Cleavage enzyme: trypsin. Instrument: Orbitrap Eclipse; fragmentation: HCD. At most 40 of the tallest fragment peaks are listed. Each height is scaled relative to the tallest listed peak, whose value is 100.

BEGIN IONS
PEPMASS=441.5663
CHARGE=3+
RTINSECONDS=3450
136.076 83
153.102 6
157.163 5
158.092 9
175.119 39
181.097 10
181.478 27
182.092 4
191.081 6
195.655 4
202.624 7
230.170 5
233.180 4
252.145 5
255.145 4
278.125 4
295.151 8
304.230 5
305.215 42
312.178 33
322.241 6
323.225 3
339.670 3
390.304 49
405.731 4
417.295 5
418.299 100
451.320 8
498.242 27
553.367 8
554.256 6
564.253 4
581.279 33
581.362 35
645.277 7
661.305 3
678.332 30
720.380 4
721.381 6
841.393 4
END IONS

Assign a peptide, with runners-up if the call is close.
[+304.2071]-IYPM[+15.9949]GEHR, high

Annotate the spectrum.
136.076 [imm Y], 158.092 [y1-NH3], 175.119 [y1], 295.151 [y2-NH3], 305.215 [intact tag], 312.178 [y2], 390.304 [a1], 418.299 [b1], 498.242 [y4], 553.367 [a2], 581.279 [y5-CH4SO], 581.362 [b2], 645.277 [y5], 678.332 [y6-CH4SO], 841.393 [y7-CH4SO]

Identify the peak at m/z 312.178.
m/z 312.178 is assigned as y2, that is, the last 2 residues (HR), charge 1+.